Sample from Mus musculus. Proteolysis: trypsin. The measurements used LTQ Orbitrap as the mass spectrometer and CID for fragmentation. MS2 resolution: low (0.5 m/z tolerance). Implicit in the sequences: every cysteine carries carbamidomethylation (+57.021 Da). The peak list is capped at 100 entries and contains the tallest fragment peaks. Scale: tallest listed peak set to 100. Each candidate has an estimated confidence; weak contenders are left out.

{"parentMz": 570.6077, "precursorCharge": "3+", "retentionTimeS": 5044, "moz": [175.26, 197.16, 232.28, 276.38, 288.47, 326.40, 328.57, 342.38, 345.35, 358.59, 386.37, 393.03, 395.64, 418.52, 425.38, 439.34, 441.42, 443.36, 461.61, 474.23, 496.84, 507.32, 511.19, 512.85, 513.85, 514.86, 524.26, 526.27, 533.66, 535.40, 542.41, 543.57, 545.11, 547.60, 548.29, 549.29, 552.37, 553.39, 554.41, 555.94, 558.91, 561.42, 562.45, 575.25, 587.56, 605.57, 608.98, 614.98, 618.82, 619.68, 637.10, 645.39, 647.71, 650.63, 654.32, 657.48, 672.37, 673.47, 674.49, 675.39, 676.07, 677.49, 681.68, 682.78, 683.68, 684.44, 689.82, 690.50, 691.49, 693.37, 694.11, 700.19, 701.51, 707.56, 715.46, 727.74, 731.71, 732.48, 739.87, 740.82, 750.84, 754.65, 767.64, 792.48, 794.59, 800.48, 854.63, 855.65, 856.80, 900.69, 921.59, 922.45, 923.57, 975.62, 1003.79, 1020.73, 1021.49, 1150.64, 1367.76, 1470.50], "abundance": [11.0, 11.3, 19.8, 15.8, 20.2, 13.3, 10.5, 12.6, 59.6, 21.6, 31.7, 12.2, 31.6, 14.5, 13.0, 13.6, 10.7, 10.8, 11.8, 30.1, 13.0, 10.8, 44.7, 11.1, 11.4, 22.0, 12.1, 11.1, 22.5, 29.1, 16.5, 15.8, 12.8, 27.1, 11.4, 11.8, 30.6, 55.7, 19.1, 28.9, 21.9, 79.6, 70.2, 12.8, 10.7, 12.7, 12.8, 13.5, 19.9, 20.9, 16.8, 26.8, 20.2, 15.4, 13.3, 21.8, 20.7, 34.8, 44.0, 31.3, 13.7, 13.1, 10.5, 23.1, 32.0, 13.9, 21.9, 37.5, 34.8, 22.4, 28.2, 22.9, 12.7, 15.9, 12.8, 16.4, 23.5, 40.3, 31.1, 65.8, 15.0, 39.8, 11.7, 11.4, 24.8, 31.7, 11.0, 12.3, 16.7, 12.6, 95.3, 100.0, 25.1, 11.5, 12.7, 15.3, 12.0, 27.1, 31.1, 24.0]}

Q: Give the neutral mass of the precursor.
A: The calculation (m/z − 1.00728) × 3 returns 1708.801 Da.

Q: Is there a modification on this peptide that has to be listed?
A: The answer is no.

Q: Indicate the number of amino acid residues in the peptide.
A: Residues: 15.

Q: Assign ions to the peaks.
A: y1 175.26, y2 232.28, y3 345.35, y4 474.23, y5 561.42, y6 690.50, y7²⁺ 395.64, y9²⁺ 533.66, b3 326.40, b6 645.39, b7 792.48, b8 921.59, b8²⁺ 461.61, b9 1020.73, b9²⁺ 511.19, b11²⁺ 618.82, b12²⁺ 683.68, b13²⁺ 739.87, b12-H2O²⁺ 674.49

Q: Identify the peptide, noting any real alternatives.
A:
  DPLGDFFEVESELGR, probability 99%

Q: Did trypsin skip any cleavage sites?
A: Missed cleavages: none.